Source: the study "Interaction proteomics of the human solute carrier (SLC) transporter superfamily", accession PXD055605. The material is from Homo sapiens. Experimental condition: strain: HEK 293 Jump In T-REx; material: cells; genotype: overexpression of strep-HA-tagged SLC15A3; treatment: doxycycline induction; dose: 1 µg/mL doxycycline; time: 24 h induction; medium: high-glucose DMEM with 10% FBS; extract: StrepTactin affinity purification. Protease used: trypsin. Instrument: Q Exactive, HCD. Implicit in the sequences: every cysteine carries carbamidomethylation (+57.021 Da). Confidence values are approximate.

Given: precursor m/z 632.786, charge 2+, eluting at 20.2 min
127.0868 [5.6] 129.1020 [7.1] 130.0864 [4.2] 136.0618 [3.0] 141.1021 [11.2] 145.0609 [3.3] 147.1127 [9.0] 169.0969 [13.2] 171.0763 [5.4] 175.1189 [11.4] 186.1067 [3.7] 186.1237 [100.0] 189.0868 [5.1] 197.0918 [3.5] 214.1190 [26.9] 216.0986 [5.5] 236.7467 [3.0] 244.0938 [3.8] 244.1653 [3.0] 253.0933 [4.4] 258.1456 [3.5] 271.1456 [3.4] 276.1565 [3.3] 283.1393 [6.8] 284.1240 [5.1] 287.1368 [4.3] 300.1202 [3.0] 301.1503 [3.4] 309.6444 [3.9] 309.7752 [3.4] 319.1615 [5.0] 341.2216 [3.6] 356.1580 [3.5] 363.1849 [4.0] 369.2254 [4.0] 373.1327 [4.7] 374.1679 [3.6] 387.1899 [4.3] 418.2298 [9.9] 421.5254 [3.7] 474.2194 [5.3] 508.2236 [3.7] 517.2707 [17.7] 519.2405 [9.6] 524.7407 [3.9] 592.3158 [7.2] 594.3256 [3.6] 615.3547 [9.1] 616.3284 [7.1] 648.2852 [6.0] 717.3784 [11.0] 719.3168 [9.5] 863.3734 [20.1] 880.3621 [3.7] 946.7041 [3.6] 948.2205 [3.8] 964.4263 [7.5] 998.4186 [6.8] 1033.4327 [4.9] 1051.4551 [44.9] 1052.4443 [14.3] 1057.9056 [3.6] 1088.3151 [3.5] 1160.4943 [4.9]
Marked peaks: y1-H2O at 129.1020 | y1-NH3 at 130.0864 | internal GS at 145.0609 | y1 at 147.1127 | internal ST-H2O at 171.0763 | a2 at 186.1237 | internal ST at 189.0868 | b2-NH3 at 197.0918 | b2 at 214.1190 | internal GSA at 216.0986 | internal EN at 244.0938 | y2-H2O at 258.1456 | y2 at 276.1565 | b3-H2O at 283.1393 | b3-NH3 at 284.1240 | b3 at 301.1503 | internal ENE at 373.1327 | y3-H2O at 387.1899 | y4 at 519.2405 | y5 at 648.2852 | y6 at 719.3168 | y8 at 863.3734 | y9 at 964.4263 | y10-H2O at 1033.4327 | y10 at 1051.4551
Shortlist:
* NVSTGSAENEEK (0.99)
Mods: none
Formula: C49H81N15O24
Monoisotopic mass: 1263.5579 Da
Bonds covered: 8 of 11
From protein: C-Jun-amino-terminal kinase-interacting protein 4 (SPAG9, O60271)
Protein positions: 327-338
Species: Homo sapiens
Order not shown by the fragments: N1-V2, G5-S6, N9-E10